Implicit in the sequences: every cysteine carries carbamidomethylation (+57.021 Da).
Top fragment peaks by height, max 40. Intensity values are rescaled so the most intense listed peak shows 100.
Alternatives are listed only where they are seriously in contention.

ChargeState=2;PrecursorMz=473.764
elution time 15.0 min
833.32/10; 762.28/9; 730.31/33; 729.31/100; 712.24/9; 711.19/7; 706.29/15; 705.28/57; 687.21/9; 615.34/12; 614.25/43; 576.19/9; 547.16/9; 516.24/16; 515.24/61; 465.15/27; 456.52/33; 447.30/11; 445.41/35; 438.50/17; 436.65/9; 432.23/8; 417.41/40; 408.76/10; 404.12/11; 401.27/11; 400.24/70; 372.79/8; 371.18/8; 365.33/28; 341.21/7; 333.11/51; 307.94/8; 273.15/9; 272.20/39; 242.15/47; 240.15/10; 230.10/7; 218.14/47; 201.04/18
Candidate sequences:
- LKEETQKA (0.99)
Modifications: none | Elemental formula: C40H71N11O15 | Theoretical neutral mass: 945.5131 Da | Share of listed intensity explained: 46% | Source protein: 4-hydroxy-3-methylbut-2-en-1-yl diphosphate synthase (flavodoxin) (ispG, P54482) | Residues: 370-377 | Residues whose order the peaks leave open: T5-Q6, K7-A8
Peak assignments:
833.32/10 (y7+); 762.28/9 (none); 730.31/33 (b6+ M+1); 729.31/100 (b6+); 712.24/9 (b6-NH3+); 711.19/7 (none); 706.29/15 (y6+ M+1); 705.28/57 (y6+); 687.21/9 (y6-H2O+); 615.34/12 (none); 614.25/43 (none); 576.19/9 (y5+); 547.16/9 (none); 516.24/16 (none); 515.24/61 (none); 465.15/27 (none); 456.52/33 (none); 447.30/11 (y4+); 445.41/35 (none); 438.50/17 (none); 436.65/9 (none); 432.23/8 (none); 417.41/40 (y7++); 408.76/10 (none); 404.12/11 (none); 401.27/11 (none); 400.24/70 (none); 372.79/8 (none); 371.18/8 (b3+); 365.33/28 (b6++); 341.21/7 (none); 333.11/51 (none); 307.94/8 (none); 273.15/9 (none); 272.20/39 (none); 242.15/47 (b2+); 240.15/10 (none); 230.10/7 (none); 218.14/47 (y2+); 201.04/18 (y2-NH3+)

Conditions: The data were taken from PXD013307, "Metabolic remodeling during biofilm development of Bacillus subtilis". The sample analysed here came from Bacillus subtilis subsp. subtilis NCIB 3610 = ATCC 6051 = DSM 10. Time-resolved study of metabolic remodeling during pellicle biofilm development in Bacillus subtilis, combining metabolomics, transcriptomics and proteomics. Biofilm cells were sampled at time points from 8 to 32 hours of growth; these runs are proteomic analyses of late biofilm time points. Conditions of this sample: strain: NCIB 3610; material: pellicle biofilm cells; time: 28 h. Peptides were produced with trypsin as the protease. Ion dissociation was performed by HCD. The fragment scans are low resolution (about ±0.5 m/z).